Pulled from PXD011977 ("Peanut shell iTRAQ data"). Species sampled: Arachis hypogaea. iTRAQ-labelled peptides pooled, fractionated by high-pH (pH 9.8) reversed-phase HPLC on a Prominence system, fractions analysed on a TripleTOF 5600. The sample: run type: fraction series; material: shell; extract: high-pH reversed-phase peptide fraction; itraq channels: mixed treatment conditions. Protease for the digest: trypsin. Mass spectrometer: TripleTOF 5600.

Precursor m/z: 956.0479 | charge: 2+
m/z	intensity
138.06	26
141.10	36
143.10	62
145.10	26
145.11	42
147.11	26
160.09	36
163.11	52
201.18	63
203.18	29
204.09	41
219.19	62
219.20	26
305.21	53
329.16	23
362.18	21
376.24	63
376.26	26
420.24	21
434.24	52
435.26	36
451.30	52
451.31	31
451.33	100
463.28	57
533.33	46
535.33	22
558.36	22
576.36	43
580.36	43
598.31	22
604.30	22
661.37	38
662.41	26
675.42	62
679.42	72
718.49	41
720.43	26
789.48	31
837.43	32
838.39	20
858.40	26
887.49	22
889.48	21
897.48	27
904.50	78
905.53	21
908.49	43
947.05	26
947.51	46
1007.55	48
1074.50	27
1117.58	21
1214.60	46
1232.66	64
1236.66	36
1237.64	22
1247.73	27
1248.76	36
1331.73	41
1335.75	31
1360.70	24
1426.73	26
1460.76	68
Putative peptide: [iTRAQ8plex]-ASLVNDVNDVEK[iTRAQ8plex]
Est. probability: 0.99
Other candidates: nothing close
Chemical formula: C68[13C]14H139N21[15N]2O28 | Monoisotopic mass: 1910.0570 Da | Precursor error: +12.7 ppm | Share of listed intensity explained: 35% | Cleavages seen: 9 of 11 | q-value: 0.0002 | Precursor neutral mass: 1910.081 Da | Stretches of unproven order: A1-S2, N8-D9
Ions assigned: y_1 = 451.31; b_2 = 463.28; b_3-H2O = 558.36; b_3 = 576.36; y_2 = 580.36; y_3-NH3 = 662.41; b_4 = 675.42; y_3 = 679.42; b_5 = 789.48; b_6-NH3 = 887.49; b_6 = 904.50; y_5 = 908.49; prec-H2O++ = 947.05; prec-NH3++ = 947.51; y_6 = 1007.55; b_9 = 1232.66; y_8 = 1236.66; b_10 = 1331.73; b_11 = 1460.76